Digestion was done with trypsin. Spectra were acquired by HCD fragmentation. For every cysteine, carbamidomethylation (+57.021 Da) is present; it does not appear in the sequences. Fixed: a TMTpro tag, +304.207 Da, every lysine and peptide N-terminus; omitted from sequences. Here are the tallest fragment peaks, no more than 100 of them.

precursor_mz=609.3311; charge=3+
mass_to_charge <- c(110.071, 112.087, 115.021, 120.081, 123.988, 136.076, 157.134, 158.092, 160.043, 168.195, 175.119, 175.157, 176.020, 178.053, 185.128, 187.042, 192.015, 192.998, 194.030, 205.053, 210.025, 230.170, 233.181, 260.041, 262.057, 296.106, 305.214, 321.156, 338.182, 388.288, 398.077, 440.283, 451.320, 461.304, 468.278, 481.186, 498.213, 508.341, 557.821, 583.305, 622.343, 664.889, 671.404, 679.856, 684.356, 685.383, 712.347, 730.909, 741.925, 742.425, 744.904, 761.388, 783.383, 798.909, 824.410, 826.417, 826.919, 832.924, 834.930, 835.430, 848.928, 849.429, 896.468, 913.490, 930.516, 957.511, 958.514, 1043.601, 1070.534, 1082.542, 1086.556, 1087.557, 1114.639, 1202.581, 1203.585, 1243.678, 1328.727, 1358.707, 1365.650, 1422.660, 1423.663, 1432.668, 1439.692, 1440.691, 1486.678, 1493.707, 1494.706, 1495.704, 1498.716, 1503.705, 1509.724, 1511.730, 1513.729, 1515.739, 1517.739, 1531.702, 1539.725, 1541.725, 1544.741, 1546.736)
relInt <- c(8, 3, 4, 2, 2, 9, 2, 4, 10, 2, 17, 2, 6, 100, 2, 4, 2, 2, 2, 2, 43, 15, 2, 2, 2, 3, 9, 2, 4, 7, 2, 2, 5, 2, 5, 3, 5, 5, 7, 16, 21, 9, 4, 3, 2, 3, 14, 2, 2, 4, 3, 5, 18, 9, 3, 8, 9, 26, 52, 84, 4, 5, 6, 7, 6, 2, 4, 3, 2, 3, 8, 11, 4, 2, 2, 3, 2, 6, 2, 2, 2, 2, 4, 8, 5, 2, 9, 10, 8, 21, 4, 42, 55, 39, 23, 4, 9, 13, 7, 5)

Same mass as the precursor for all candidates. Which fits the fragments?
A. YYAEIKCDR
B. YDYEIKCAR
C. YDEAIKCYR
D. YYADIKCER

It is C, YDEAIKCYR. How many b and y ions match? 4 for A, 7 for B, 18 for C and 4 for D.

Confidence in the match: 99%
Annotated peaks: 112.087 -> imm. R-NH3; 136.076 -> imm. Y; 158.092 -> y1-NH3; 175.119 -> y1; 305.214 -> cleaved tag; 321.156 -> y2-NH3; 338.182 -> y2; 440.283 -> a1; 468.278 -> b1; 481.186 -> y3-NH3; 498.213 -> y3; 557.821 -> y6++; 583.305 -> b2; 622.343 -> y7++; 664.889 -> b6++; 679.856 -> y8++; 684.356 -> a3; 712.347 -> b3; 744.904 -> b7++; 783.383 -> b4; 896.468 -> b5; 913.490 -> y4-NH3; 930.516 -> y4; 1043.601 -> y5; 1114.639 -> y6; 1243.678 -> y7; 1358.707 -> y8